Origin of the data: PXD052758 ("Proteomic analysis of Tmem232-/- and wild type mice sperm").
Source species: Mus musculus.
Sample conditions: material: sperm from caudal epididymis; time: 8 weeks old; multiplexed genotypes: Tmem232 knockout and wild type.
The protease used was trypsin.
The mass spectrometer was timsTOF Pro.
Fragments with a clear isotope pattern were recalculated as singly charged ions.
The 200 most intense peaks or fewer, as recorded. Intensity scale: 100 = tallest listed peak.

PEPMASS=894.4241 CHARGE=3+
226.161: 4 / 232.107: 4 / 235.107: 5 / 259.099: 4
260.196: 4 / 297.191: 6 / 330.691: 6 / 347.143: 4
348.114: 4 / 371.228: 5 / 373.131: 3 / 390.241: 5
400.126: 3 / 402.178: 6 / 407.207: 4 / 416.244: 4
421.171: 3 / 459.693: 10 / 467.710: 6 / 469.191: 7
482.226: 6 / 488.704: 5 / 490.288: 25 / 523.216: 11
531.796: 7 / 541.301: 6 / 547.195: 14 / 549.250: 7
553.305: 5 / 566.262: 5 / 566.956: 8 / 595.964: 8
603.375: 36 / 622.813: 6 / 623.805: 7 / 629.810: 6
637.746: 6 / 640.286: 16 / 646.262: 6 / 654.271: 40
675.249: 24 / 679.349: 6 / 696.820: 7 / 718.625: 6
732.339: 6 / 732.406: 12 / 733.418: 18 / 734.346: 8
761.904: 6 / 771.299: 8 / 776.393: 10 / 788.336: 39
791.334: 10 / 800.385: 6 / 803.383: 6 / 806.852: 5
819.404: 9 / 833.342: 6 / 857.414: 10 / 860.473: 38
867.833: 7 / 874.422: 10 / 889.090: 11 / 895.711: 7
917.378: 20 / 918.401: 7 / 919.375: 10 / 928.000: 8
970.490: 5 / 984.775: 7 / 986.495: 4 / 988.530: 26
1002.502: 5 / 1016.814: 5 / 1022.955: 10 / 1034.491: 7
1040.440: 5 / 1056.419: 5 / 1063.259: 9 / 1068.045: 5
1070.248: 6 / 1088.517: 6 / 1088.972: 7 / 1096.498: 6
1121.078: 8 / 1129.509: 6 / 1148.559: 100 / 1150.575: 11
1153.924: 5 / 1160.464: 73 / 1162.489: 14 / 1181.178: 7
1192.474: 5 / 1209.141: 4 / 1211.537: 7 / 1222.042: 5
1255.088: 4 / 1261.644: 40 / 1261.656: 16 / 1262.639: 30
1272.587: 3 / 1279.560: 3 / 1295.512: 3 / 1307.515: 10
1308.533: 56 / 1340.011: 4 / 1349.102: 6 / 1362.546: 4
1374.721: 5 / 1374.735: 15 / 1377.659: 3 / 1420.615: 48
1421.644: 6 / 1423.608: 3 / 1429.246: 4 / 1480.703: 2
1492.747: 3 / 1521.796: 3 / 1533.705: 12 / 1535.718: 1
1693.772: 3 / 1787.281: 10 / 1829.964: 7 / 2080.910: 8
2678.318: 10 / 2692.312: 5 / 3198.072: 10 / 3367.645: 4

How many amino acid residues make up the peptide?
Residues: 21.

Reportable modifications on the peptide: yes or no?
Yes: carbamidomethylation on C13.

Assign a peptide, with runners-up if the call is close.
HMYDQLEQDFLLC(+57.02)QQELTELK
P(correct): 99%
Other candidates: none found

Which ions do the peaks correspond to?
y2 260.196; y3-H2O 371.228; internal-LC(+57.02)Q 402.178; y4 490.288; b8 2+ 523.216; b4 547.195; y9-NH3 2+ 566.262; y5 603.375; y10-NH3 2+ 622.813; b10 2+ 654.271; b5 675.249; y11-NH3 2+ 679.349; y6 732.406; b6-NH3 771.299; b6 788.336; y7 860.473; y14-NH3 2+ 874.422; b7 917.378; y8 988.530; y17 2+ 1068.045; b17 2+ 1096.498; y9 1148.559; b9 1160.464; b19 2+ 1211.537; y10 1261.644; y10 13C 1262.639; y20 2+ 1272.587; b10 1307.515; y11 1374.735; b11 1420.615; y12 1521.796; b12 1533.705

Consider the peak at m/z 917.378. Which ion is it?
At m/z 917.378: b7, corresponding to the first 7 residues (HMYDQLE), charge 1+.